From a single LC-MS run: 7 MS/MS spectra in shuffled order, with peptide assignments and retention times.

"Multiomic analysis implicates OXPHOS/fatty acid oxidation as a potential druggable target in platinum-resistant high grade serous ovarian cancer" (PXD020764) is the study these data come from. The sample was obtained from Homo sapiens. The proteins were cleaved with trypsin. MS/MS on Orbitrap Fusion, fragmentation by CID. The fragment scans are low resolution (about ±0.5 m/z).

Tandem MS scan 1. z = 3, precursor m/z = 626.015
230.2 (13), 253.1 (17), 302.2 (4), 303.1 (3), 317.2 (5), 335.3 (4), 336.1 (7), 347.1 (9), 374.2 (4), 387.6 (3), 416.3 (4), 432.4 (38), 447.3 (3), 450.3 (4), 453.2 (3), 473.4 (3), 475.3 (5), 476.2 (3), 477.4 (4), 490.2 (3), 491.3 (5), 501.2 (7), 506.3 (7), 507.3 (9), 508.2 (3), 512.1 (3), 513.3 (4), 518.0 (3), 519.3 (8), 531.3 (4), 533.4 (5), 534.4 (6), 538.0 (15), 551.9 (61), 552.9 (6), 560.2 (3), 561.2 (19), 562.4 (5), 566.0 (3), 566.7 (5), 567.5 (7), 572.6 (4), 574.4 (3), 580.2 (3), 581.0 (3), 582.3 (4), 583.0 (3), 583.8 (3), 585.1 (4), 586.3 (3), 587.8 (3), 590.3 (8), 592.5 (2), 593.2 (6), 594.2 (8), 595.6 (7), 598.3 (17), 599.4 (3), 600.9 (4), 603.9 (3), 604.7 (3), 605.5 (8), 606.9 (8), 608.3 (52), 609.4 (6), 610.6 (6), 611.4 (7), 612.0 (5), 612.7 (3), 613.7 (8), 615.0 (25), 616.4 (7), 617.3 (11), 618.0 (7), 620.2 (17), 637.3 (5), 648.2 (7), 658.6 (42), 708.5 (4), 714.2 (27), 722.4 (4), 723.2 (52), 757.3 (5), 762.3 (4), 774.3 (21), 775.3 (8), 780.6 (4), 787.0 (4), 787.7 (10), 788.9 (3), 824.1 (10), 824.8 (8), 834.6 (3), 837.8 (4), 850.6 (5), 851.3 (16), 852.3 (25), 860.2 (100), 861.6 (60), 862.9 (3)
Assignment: (tmt)-SDESPK(tmt)PGK(ac)FQR (99%)
Fragment matches: 774.3 is y6, 615.0 is y8^2, 658.6 is y9^2, 723.2 is y10^2, 317.2 is b1, 561.2 is b3, 648.2 is b4, 551.9 is b6^2, 787.7 is b10^2, 851.3 is b11^2, 432.4 is b2 or y3-H2O, 775.3 is y6+i
Elution time: 24.7 minutes

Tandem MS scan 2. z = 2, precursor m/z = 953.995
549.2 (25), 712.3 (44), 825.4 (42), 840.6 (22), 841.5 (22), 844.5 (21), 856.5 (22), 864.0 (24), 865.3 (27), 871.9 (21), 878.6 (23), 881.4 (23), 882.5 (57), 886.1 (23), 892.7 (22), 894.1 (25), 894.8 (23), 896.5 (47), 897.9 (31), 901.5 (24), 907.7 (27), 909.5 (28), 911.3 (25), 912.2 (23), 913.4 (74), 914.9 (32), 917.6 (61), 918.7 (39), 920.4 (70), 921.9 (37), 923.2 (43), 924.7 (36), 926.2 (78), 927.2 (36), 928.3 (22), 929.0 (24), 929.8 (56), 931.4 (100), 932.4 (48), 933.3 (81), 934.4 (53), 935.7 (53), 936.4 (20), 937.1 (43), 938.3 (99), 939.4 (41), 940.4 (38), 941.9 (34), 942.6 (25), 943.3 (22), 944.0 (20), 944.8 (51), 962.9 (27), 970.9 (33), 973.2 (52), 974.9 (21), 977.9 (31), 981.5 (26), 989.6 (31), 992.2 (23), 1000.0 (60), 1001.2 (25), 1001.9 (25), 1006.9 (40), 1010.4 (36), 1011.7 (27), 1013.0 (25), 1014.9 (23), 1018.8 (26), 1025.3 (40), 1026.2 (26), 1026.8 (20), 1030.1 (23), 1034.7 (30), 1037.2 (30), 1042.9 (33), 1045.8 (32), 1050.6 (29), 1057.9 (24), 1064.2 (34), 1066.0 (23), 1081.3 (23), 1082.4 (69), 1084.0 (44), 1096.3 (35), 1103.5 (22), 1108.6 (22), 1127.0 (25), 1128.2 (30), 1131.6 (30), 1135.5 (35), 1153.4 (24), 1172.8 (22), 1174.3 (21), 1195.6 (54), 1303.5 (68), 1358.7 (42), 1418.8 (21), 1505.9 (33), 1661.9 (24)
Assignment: (tmt)-TAFYLAEFFVNEAR (99%)
Fragment matches: 882.5 is y7, 1082.4 is y9, 1195.6 is y10, 1358.7 is y11, 549.2 is b3, 712.3 is b4, 825.4 is b5, 896.5 is b6, 1418.8 is b10, 1661.9 is b12, 878.6 is b6-H2O, 944.8 is parent-H2O^2
Elution time: 172.1 minutes

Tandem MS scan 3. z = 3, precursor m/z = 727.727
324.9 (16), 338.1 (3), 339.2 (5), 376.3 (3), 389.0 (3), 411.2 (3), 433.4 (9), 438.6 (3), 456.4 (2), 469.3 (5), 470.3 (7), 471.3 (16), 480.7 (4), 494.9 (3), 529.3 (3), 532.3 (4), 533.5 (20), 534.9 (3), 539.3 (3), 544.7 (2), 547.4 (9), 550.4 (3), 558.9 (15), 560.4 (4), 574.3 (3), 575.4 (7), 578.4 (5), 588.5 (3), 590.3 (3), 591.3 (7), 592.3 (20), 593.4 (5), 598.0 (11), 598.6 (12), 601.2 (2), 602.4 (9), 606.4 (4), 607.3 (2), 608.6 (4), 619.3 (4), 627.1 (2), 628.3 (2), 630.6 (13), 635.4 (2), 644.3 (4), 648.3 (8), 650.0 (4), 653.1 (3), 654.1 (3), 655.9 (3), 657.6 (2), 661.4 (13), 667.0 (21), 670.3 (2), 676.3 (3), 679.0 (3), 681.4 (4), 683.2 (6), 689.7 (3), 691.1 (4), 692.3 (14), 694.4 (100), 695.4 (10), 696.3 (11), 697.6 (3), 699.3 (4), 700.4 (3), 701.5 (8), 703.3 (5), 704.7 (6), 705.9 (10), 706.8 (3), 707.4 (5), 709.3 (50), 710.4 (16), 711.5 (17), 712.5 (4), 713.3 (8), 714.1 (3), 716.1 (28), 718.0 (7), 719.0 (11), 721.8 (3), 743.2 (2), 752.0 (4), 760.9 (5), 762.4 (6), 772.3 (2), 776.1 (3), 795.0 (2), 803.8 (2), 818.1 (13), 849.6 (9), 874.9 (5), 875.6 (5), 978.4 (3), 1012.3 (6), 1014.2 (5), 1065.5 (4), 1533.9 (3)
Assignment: (tmt)-RFDGK(ac)LQSESTNNGK(tmt) (99%)
Fragment matches: 376.3 is y1, 433.4 is y2, 547.4 is y3, 661.4 is y4, 849.6 is y6, 654.1 is y10^2, 1533.9 is y12, 324.9 is b3^2, 875.6 is b5, 558.9 is b7^2, 602.4 is b8^2, 667.0 is b9^2, 818.1 is b12^2, 533.5 is y8^2 or b2
Elution time: 32.5 minutes

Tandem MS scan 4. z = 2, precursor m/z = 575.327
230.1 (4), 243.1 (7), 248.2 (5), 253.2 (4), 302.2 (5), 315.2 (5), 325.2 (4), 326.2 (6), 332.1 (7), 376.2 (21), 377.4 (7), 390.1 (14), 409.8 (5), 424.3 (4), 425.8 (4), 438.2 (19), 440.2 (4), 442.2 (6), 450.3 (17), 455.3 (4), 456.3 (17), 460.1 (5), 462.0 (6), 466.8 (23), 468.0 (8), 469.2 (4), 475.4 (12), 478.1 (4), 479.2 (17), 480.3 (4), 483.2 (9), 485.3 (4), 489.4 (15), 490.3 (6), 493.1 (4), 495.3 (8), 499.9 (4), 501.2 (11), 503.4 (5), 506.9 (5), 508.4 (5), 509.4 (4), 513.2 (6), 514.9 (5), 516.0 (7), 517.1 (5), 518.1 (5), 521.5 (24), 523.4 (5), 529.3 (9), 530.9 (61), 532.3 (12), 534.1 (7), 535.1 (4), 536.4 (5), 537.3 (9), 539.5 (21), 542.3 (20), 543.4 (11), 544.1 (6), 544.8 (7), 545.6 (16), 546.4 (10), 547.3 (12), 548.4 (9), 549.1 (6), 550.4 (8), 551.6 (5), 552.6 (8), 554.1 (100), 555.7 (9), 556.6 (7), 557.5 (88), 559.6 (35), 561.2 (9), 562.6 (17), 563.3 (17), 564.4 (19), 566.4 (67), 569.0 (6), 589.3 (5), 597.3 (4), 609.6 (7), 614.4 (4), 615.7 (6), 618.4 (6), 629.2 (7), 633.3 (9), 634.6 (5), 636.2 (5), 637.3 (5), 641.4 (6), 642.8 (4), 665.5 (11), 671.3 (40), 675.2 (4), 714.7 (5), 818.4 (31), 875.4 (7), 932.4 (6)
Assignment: (tmt)-LSAK(ac)FGGQA (95%)
Fragment matches: 332.1 is y4, 479.2 is y5, 501.2 is b3, 671.3 is b4, 818.4 is b5, 875.4 is b6, 932.4 is b7, 530.9 is b8^2, 483.2 is b3-H2O, 566.4 is parent-H2O^2, 480.3 is y5+i
Elution time: 58.3 minutes

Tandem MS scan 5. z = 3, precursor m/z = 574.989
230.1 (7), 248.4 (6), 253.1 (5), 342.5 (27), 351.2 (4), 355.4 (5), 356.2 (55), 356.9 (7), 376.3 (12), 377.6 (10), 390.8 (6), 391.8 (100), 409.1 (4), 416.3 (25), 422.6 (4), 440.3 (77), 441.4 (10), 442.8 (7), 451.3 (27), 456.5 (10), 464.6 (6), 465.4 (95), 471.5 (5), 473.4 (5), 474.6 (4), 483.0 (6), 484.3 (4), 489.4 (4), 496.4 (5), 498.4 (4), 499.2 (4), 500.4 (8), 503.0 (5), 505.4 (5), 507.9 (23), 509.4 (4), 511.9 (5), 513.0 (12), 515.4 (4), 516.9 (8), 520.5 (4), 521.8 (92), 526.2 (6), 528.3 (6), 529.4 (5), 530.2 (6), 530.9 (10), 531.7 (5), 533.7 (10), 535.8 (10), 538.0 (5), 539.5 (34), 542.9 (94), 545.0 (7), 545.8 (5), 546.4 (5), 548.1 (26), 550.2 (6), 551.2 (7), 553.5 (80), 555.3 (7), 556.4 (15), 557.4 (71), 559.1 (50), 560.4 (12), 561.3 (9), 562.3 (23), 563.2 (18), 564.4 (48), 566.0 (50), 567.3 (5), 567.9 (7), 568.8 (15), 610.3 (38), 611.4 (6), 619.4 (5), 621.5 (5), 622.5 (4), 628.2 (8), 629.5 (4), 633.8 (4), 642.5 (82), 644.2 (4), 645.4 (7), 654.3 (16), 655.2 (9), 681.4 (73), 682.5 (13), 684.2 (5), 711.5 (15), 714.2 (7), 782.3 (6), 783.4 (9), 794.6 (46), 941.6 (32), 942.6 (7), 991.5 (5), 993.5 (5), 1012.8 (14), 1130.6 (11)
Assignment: (tmt)-ADTGHAFLAK(ac)PPAR (99%)
Fragment matches: 440.3 is y4, 610.3 is y5, 681.4 is y6, 794.6 is y7, 941.6 is y8, 471.5 is y8^2, 654.3 is y12^2, 416.3 is b2, 711.5 is b5, 356.2 is b5^2, 391.8 is b6^2, 465.4 is b7^2, 521.8 is b8^2, 557.4 is b9^2, 642.5 is b10^2, 556.4 is b4-H2O, 456.5 is b7-H2O^2, 513.0 is b8-H2O^2, 489.4 is a3, 441.4 is y4+i, 611.4 is y5+i, 682.5 is y6+i, 942.6 is y8+i
Elution time: 41.5 minutes

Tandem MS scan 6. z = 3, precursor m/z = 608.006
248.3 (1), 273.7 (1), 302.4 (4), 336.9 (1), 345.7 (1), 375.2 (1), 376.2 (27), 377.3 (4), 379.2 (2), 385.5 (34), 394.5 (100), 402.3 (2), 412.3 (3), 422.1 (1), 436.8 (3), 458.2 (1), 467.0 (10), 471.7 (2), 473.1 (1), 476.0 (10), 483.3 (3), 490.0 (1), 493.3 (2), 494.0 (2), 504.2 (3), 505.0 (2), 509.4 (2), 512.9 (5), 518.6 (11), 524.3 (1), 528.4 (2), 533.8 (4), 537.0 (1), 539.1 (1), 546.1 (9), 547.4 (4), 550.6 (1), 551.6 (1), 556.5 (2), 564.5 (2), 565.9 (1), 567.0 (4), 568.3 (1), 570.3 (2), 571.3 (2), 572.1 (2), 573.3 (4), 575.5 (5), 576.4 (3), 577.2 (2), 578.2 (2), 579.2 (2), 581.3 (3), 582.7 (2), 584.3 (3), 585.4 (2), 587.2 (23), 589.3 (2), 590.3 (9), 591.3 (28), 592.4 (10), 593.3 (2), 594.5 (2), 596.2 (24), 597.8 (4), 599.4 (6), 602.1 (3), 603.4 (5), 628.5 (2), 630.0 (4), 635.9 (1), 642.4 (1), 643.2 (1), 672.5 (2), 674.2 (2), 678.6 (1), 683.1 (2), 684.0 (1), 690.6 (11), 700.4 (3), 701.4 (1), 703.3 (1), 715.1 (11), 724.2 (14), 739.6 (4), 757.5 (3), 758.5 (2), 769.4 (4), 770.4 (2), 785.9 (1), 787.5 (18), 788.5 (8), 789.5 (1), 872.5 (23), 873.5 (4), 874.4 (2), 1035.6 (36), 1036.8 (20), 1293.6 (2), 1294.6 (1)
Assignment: (tmt)-LDLGEDYPSGK(ac)K(tmt) (99%)
Fragment matches: 376.2 is y1, 603.4 is y3, 302.4 is y3^2, 690.6 is y4, 787.5 is y5, 394.5 is y5^2, 476.0 is y6^2, 533.8 is y7^2, 597.8 is y8^2, 757.5 is b5, 872.5 is b6, 436.8 is b6^2, 1035.6 is b7, 518.6 is b7^2, 567.0 is b8^2, 724.2 is b11^2, 467.0 is y6-H2O^2, 630.0 is b10-H2O^2, 715.1 is b11-H2O^2, 377.3 is y1+i, 758.5 is b5+i, 788.5 is y5+i, 873.5 is b6+i, 1036.8 is b7+i
Elution time: 69.0 minutes

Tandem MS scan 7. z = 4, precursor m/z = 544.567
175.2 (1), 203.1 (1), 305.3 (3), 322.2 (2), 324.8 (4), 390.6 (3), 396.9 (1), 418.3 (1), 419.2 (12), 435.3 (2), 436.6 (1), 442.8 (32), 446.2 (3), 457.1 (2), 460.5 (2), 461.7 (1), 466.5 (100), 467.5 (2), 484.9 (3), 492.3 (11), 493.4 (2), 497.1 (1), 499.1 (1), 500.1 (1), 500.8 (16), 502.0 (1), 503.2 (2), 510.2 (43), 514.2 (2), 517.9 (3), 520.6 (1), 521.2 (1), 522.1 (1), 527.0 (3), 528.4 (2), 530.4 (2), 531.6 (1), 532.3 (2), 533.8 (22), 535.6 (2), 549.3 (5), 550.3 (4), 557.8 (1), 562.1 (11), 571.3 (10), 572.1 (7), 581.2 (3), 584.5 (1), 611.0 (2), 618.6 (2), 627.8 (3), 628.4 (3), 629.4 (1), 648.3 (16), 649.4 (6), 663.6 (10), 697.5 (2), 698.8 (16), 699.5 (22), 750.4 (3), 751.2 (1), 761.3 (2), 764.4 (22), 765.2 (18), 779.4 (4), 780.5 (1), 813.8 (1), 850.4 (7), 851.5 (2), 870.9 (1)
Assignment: (tmt)-VQPTHVIHLAAMVGGLFR (99%)
Fragment matches: 322.2 is y2, 435.3 is y3, 492.3 is y4, 549.3 is y5, 648.3 is y6, 324.8 is y6^2, 779.4 is y7, 850.4 is y8, 517.9 is y10^2, 457.1 is b2, 571.3 is b8^2, 627.8 is b9^2, 419.2 is b9^3, 663.6 is b10^2, 442.8 is b10^3, 698.8 is b11^2, 466.5 is b11^3, 510.2 is b12^3, 562.1 is b14^3, 532.3 is y5-NH3, 764.4 is b12^2 or a5, 493.4 is y4+i, 649.4 is y6+i, 780.5 is y7+i, 851.5 is y8+i
Elution time: 134.0 minutes